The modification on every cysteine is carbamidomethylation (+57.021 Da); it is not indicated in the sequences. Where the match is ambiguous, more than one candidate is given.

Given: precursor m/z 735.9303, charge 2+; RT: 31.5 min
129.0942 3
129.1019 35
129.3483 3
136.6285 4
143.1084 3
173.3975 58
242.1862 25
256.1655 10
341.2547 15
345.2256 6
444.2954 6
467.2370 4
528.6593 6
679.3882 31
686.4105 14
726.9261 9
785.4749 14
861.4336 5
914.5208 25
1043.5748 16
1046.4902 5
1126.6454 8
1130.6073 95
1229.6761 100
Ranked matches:
1. IKVSEEVEIVGLR | 99%
Molecular formula: C65H115N17O21 | Precursor mass error: +0.5 ppm | Share of listed intensity explained: 67% | Source protein: Elongation factor Tu (tuf, A0A0D8FWX0) | Protein positions: 238-250 | Protein's organism: Ferrimicrobium acidiphilum
Peaks accounted for:
y3+ 345.2256
y4+ 444.2954
y8+ 914.5208
y9+ 1043.5748
y10+ 1130.6073
y11+ 1229.6761
y12++ 679.3882
b2+ 242.1862
b3+ 341.2547
b10+ 1126.6454
precursor-H2O++ 726.9261

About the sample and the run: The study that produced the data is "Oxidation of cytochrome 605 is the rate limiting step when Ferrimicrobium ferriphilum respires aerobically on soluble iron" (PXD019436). The sample is from Ferrimicrobium acidiphilum DSM 19497. Sample conditions: run type: fraction series; strain: DSM 19497; material: cells; fraction: basic reverse phase fraction 09. Enzymatic digestion was performed using trypsin. Spectra from Orbitrap Fusion, fragmentation method HCD.